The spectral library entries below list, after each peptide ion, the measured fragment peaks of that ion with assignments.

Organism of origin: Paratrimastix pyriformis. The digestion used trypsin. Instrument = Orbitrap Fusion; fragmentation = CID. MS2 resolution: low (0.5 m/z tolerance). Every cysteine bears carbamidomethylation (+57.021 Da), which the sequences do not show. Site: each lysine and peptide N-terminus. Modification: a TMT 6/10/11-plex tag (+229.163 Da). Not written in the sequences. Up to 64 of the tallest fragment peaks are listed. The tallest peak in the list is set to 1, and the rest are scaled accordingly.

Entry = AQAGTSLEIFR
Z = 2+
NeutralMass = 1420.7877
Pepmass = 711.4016
mz|Height|label
230.30|0.19|
273.26|0.09|a1
301.31|0.25|b1
305.20|0.11|y2-NH3
318.23|0.03|
322.29|0.05|y2
355.33|0.05|
364.25|0.05|
401.31|0.05|a2
418.22|0.06|y3-NH3
420.89|0.08|
429.31|0.40|b2
435.30|0.47|y3
472.26|0.11|a3
476.13|0.03|
485.29|0.03|
488.33|0.06|
494.16|0.04|
500.28|0.18|b3
544.67|0.05|
557.32|0.09|b4
564.23|0.04|y4
575.25|0.03|
594.30|0.05|
640.26|0.03|
644.76|0.03|
658.32|0.14|b5
677.37|0.04|y5
679.33|0.07|
680.77|0.55|
681.96|0.04|
687.39|0.03|
689.41|0.24|
690.43|0.06|
693.59|0.05|
694.85|0.15|
696.40|0.06|
702.54|0.79|parent-H2O 2+
727.36|0.10|b6-H2O
745.31|0.17|b6
764.42|0.11|y6
840.61|0.06|b7-H2O
858.49|0.16|b7
865.47|0.07|y7
922.58|0.44|y8
959.50|0.06|a8
987.62|1.00|b8
989.19|0.07|
993.70|0.43|y9
1100.76|0.41|b9
1103.62|0.05|y10-H2O
1104.59|0.07|y10-NH3
1121.67|0.43|y10
1122.76|0.06|y10 M+1
1192.79|0.24|
1232.74|0.04|
1247.88|0.27|b10
1248.78|0.04|b10 M+1
1249.84|0.13|
1263.76|0.10|
1264.80|0.08|
1265.80|0.10|
1266.77|0.61|
1267.90|0.49|
Match probability: 99%